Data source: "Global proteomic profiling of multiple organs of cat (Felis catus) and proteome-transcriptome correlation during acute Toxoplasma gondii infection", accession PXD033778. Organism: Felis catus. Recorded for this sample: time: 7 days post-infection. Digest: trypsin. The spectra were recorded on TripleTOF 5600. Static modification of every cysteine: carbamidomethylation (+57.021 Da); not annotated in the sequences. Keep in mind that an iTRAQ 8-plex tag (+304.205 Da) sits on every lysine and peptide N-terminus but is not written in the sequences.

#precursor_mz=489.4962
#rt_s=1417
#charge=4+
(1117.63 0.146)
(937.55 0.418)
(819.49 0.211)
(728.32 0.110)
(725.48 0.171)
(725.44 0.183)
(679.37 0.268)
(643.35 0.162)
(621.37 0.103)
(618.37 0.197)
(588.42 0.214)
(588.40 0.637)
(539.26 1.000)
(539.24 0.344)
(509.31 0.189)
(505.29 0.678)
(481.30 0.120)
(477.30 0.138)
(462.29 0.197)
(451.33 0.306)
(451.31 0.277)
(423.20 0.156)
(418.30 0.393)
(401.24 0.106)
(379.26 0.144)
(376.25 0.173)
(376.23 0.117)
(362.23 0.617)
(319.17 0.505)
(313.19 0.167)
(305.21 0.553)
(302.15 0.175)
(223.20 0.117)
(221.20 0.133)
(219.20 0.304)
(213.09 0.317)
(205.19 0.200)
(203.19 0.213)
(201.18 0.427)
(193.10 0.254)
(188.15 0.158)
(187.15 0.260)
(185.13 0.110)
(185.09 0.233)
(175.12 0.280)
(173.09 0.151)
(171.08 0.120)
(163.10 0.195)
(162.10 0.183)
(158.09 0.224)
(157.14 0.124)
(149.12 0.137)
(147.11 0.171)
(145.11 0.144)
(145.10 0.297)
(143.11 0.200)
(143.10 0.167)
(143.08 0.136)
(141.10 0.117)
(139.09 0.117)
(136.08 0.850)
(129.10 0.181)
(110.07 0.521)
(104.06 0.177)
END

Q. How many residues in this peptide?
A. Residues: 15.

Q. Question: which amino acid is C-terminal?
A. R = arginine.

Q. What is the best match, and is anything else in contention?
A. {"IAVHPDYQGMGYGSR": "almost certain, 99%"}

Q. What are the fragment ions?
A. 175.12 y1 +R, 319.17 y3 +GS, 539.26 y5 +GY, 418.30 b1 +I, 588.40 b3 +AV, 937.55 b6 +HPD, 643.35 b9^2+ +YQG, 158.09 y1-NH3, 302.15 y3-NH3, 104.06 Imm-M, 110.07 Imm-H, 136.08 Imm-Y, 305.21 cleaved tag